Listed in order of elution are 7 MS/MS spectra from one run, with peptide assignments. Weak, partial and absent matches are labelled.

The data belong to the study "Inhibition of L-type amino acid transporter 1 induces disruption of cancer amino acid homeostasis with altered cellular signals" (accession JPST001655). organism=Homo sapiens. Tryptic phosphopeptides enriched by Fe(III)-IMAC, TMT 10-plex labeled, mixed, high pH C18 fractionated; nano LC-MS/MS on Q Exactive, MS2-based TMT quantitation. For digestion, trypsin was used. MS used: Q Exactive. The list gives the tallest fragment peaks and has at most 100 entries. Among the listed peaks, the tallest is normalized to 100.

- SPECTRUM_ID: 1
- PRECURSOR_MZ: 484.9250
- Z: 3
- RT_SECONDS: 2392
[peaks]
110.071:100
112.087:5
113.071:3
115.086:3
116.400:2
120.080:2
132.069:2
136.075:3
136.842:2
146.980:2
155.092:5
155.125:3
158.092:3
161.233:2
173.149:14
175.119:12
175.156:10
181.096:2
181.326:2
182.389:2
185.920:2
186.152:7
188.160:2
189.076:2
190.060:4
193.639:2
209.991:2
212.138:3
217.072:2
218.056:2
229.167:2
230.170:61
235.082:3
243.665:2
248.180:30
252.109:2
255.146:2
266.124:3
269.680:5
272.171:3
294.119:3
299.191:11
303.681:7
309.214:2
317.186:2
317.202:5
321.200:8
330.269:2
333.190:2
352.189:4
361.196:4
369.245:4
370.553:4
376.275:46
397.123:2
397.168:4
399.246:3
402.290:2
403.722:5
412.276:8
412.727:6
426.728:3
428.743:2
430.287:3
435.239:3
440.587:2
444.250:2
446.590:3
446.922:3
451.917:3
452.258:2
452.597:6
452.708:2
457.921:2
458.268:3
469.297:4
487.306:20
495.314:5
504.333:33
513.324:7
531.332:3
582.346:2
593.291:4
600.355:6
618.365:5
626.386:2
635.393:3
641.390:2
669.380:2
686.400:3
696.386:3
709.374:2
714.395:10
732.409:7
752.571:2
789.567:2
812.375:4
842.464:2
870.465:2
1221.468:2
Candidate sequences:
* (+229.16)-SLTS(+79.97)NHQK(+229.16) (tentative, 45%)
* (+229.16)-SLT(+79.97)SNHQK(+229.16) (doubtful, 35%)
* (+229.16)-S(+79.97)LTSNHQK(+229.16) (doubtful, 15%)
Source protein: Caveolae-associated protein 2 (CAVIN2, O95810)
Location: 274-281
Precursor neutral mass: 1451.753 Da
Fragment assignments under the best match: Imm-H = 110.07 | tag ion = 230.17 | int(NH) = 252.11 | int(HQ) = 266.12 | b1+ = 317.20 | y3++ = 321.20 | y1+ = 376.28 | a2+ = 402.29 | b2-H2O+ = 412.28 | b2+ = 430.29 | y2-NH3+ = 487.31 | y2+ = 504.33 | b3-H2O+ = 513.32 | b3+ = 531.33 | b4-H3PO4+ = 600.36 | y3+ = 641.39 | b5-H3PO4+ = 714.40 | b5+ = 812.38

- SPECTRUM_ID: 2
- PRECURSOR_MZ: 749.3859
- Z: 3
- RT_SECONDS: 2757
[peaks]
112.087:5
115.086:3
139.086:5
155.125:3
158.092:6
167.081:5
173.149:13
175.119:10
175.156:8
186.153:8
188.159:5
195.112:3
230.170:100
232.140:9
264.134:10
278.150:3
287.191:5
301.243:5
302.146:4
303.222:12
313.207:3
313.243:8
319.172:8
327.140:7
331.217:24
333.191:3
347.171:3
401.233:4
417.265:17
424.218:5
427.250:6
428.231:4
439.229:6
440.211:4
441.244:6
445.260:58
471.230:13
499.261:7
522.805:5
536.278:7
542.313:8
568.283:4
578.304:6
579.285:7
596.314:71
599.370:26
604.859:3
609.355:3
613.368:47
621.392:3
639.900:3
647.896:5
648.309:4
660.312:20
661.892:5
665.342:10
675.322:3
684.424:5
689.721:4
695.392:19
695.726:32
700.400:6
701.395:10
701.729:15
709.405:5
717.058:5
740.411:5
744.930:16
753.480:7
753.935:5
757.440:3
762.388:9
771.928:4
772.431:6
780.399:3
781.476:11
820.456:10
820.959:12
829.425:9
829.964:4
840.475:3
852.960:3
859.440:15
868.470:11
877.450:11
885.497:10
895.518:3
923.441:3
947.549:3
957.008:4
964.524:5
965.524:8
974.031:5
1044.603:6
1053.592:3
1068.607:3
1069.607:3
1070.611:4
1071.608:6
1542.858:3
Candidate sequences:
* (+229.16)-TNPPTQK(+229.16)PPS(+79.97)PPM(+15.99)SGR (confident, 99%)
Source protein: Abl interactor 1 (ABI1, Q8IZP0)
Location: 174-189
Precursor neutral mass: 2245.136 Da
Residues the ladder does not order: P4-T5, P9-S10, P11-M13
Fragment assignments: Imm-R-NH3 = 112.09 | y1-NH3+ = 158.09 | y1+ = 175.12 | tag ion = 230.17 | y2+ = 232.14 | y3-NH3+ = 302.15 | a1+ = 303.22 | y3+ = 319.17 | b1+ = 331.22 | a2+ = 417.27 | int(PPTQ) = 424.22 | b2-H2O+ = 427.25 | b2-NH3+ = 428.23 | b2+ = 445.26 | y5-CH4SO+ = 499.26 | b3+ = 542.31 | y6-CH4SO+ = 596.31 | b7-NH3++ = 604.86 | b7++ = 613.37 | y6+ = 660.31 | b8++ = 661.89 | int(PTQK(+229.16)) = 684.42 | b5+ = 740.41 | b10-H3PO4++ = 744.93 | int(PPTQK(+229.16)) = 781.48 | a6+ = 840.48 | b6+ = 868.47 | y9-H3PO4+ = 923.44

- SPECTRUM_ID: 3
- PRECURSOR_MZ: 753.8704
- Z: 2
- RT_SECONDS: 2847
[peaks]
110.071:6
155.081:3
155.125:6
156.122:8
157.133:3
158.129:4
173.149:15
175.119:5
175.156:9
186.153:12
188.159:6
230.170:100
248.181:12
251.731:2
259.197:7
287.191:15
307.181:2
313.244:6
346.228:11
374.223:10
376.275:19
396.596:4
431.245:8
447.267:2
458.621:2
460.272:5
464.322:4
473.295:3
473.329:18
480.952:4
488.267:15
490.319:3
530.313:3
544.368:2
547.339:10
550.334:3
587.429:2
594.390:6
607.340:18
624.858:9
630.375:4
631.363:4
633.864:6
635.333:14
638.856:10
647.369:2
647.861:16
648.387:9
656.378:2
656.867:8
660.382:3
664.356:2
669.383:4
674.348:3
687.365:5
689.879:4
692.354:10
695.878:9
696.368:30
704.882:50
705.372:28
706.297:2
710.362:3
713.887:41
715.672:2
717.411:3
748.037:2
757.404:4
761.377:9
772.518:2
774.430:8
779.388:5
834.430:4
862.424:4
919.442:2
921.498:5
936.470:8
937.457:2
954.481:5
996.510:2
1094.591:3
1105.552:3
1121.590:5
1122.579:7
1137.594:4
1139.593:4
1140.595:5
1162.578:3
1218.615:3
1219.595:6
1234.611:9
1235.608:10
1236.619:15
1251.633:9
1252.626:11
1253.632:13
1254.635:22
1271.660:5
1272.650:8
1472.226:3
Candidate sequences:
* (+229.16)-GSGGFGS(+79.97)TGK(+229.16)N (fairly confident, 90%)
* (+229.16)-GSGGFGST(+79.97)GK(+229.16)N (doubtful, 10%)
Source protein: Deoxyuridine 5'-triphosphate nucleotidohydrolase, mitochondrial (DUT, P33316)
Location: 242-252
Precursor neutral mass: 1505.726 Da
Residues the ladder does not order: K10-N11
Fragment assignments under the best match: tag ion = 230.17 | a1+ = 259.20 | b1+ = 287.19 | a2+ = 346.23 | b2+ = 374.22 | b3+ = 431.25 | a4+ = 460.27 | y2-NH3+ = 473.30 | b4+ = 488.27 | y2+ = 490.32 | y3-NH3+ = 530.31 | y3+ = 547.34 | a5+ = 607.34 | y4-H2O+ = 630.38 | y4-NH3+ = 631.36 | b5+ = 635.33 | b10-H3PO4++ = 638.86 | y4+ = 648.39 | a6+ = 664.36 | b6-H2O+ = 674.35 | b6+ = 692.35 | precursor-H3PO4++ = 704.88 | y5-H3PO4+ = 717.41 | b7-H3PO4+ = 761.38 | y6-H3PO4+ = 774.43 | b8-H3PO4+ = 862.42 | b9-H3PO4+ = 919.44 | y7-H3PO4+ = 921.50 | y10-H3PO4+ = 1122.58

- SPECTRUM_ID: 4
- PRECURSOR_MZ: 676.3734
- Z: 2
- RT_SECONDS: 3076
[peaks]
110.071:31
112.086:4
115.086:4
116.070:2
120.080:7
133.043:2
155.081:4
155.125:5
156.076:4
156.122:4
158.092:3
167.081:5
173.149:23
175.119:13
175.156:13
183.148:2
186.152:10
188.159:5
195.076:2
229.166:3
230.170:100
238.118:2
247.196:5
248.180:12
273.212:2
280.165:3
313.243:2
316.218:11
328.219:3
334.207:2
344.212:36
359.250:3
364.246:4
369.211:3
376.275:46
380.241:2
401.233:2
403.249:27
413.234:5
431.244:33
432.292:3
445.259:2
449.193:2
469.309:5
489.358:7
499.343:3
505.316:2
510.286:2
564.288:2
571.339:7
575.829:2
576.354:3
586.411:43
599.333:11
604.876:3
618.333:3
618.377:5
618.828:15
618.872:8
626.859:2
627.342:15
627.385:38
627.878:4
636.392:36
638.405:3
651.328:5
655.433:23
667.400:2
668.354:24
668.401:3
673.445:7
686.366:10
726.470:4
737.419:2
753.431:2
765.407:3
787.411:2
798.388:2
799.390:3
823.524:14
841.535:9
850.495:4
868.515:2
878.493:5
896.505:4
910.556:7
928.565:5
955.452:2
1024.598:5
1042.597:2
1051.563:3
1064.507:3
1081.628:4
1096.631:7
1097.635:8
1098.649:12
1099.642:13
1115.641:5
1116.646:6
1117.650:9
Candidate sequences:
* (+229.16)-NSPAS(+79.97)PLK(+229.16) (confident, 99%)
Source protein: A-kinase anchor protein 10, mitochondrial (AKAP10, O43572)
Location: 277-284
Precursor neutral mass: 1350.732 Da
Residues the ladder does not order: P3-A4
Fragment assignments: tag ion = 230.17 | a1+ = 316.22 | y4-H3PO4++ = 328.22 | b1+ = 344.21 | y1-NH3+ = 359.25 | y1+ = 376.28 | a2+ = 403.25 | b2-H2O+ = 413.23 | b2+ = 431.24 | y2+ = 489.36 | b3-H2O+ = 510.29 | a4+ = 571.34 | y3+ = 586.41 | b4+ = 599.33 | precursor-H3PO4++ = 627.39 | y4-H3PO4+ = 655.43 | b5-H3PO4+ = 668.35 | y5-H3PO4+ = 726.47 | b6-H3PO4+ = 765.41 | y6-H3PO4+ = 823.52 | b7-H3PO4+ = 878.49 | y7-H3PO4+ = 910.56

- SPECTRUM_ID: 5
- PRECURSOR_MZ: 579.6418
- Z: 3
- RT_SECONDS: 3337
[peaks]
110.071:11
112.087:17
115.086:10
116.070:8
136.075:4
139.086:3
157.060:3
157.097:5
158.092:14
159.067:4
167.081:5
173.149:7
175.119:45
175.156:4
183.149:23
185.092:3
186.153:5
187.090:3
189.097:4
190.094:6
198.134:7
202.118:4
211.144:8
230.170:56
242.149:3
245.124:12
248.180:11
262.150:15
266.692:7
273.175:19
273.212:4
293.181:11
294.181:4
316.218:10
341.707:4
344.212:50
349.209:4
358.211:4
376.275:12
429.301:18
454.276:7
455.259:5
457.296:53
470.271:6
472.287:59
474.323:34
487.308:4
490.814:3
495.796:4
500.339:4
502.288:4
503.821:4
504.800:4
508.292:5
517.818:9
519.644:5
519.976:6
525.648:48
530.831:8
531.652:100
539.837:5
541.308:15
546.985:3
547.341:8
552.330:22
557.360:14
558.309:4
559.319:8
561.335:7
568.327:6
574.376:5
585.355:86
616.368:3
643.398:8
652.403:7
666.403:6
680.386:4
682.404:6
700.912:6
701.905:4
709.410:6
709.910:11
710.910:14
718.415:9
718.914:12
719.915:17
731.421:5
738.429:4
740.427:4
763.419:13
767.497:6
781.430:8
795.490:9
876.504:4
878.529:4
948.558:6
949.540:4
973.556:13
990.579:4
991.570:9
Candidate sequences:
* (+229.16)-NLQPLM(+15.99)RS(+79.97)PISR (confident, 99%)
Source protein: E3 ubiquitin-protein ligase RBBP6 (RBBP6, Q7Z6E9)
Location: 353-364
Precursor neutral mass: 1735.904 Da
Residues the ladder does not order: M6-S8, P9-I10
Fragment assignments: Imm-R-NH3 = 112.09 | y1-NH3+ = 158.09 | y1+ = 175.12 | tag ion = 230.17 | y2-NH3+ = 245.12 | y2+ = 262.15 | a1+ = 316.22 | b1+ = 344.21 | y6-H3PO4++ = 349.21 | y3-NH3+ = 358.21 | a2+ = 429.30 | y4-H2O+ = 454.28 | y4-NH3+ = 455.26 | b2+ = 457.30 | y4+ = 472.29 | y5-H3PO4+ = 541.31 | precursor-H3PO4+++ = 546.99 | a3+ = 557.36 | precursor-CH4SO+++ = 558.31 | b3-NH3+ = 568.33 | b3+ = 585.36 | b4+ = 682.40 | a5+ = 767.50 | b5+ = 795.49 | b6-CH4SO+ = 878.53

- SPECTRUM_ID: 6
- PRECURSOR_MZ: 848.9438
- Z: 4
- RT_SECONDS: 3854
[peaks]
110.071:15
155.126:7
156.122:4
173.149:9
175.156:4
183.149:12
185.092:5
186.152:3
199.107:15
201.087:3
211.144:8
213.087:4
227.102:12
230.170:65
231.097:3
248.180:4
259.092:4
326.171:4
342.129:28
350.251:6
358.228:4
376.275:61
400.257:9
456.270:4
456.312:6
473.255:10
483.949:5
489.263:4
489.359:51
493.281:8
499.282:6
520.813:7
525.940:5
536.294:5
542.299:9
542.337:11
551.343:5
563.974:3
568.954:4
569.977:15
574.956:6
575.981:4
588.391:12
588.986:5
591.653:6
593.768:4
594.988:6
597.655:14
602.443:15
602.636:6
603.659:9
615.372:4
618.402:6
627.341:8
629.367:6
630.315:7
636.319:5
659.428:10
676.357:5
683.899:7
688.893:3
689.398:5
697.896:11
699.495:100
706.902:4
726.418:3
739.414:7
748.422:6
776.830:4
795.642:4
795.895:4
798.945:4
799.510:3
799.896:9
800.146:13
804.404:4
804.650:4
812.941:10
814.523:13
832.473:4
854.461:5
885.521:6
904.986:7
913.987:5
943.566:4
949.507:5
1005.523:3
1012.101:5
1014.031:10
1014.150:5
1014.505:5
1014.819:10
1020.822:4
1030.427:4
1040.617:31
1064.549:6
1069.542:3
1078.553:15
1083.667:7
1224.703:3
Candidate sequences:
* (+229.16)-RK(+229.16)VS(+79.97)GDSSHTETTAEEVPEDPLLK(+229.16) (fairly confident, 95%)
Source protein: BCL-6 corepressor (BCOR, Q6W2J9)
Location: 1136-1159
Precursor neutral mass: 3391.746 Da
Residues the ladder does not order: R1-E11, T12-V17
Fragment assignments: Imm-H = 110.07 | int(PL-CO) = 183.15 | int(DP-CO) = 185.09 | int(PE-CO) = 199.11 | int(AE) = 201.09 | int(PL) = 211.14 | int(DP) = 213.09 | int(PE) = 227.10 | tag ion = 230.17 | int(TE) = 231.10 | int(EE) = 259.09 | int(EVP) = 326.17 | int(PED) = 342.13 | y4++ = 350.25 | y1+ = 376.28 | b4-H3PO4++ = 456.31 | y2+ = 489.36 | y7++ = 520.81 | b6-H3PO4++ = 542.34 | b11+++ = 574.96 | y3+ = 602.44 | b8-H3PO4++ = 629.37 | b9-H3PO4++ = 697.90 | y4+ = 699.50 | b10-H3PO4++ = 748.42 | b11-H3PO4++ = 812.94 | y5+ = 814.52 | b13-H3PO4++ = 913.99 | y6+ = 943.57 | b14-H3PO4++ = 949.51 | b15-H3PO4++ = 1014.03 | y7+ = 1040.62 | b16-H3PO4++ = 1078.55 | b6-H3PO4+ = 1083.67

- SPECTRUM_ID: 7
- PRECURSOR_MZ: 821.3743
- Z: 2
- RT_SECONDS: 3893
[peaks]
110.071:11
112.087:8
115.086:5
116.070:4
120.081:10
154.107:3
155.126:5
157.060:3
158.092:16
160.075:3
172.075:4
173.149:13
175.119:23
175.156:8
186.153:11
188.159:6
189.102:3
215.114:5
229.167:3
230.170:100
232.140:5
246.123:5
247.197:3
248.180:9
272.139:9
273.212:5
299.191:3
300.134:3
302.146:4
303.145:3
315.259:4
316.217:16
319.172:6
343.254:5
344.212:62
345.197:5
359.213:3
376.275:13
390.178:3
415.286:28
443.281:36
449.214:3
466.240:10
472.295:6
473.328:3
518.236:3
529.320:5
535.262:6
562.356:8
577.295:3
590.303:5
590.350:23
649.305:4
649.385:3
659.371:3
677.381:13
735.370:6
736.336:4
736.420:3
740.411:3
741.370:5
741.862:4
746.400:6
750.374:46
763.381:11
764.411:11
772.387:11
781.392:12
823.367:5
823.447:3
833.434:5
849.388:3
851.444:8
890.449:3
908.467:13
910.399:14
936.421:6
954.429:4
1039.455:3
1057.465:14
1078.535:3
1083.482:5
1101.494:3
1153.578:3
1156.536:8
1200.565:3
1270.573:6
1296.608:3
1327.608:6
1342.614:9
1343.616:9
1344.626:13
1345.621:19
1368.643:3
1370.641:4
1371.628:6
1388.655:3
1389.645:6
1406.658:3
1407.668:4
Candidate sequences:
* (+229.16)-NVFSSSGTS(+79.97)FSGR (fairly confident, 95%)
Source protein: Nuclear pore complex protein Nup153 (NUP153, P49790)
Location: 1453-1465
Precursor neutral mass: 1640.734 Da
Residues the ladder does not order: T8-S9
Fragment assignments: Imm-R-NH3 = 112.09 | Imm-F = 120.08 | y1-NH3+ = 158.09 | y1+ = 175.12 | y2-NH3+ = 215.11 | tag ion = 230.17 | y2+ = 232.14 | y3-NH3+ = 302.15 | a1+ = 316.22 | y3+ = 319.17 | b1+ = 344.21 | a2+ = 415.29 | b2+ = 443.28 | y4-NH3+ = 449.21 | y4+ = 466.24 | y5-H3PO4+ = 535.26 | a3+ = 562.36 | b3+ = 590.35 | a4+ = 649.39 | b4-H2O+ = 659.37 | b4+ = 677.38 | a5+ = 736.42 | b5-H2O+ = 746.40 | b5+ = 764.41 | precursor-H3PO4++ = 772.39 | a6+ = 823.45 | b6-H2O+ = 833.43 | b6+ = 851.44 | b7-H2O+ = 890.45 | b7+ = 908.47 | y10-H3PO4+ = 954.43 | b9-H3PO4+ = 1078.54 | y11-H3PO4+ = 1101.49 | y12-H3PO4+ = 1200.57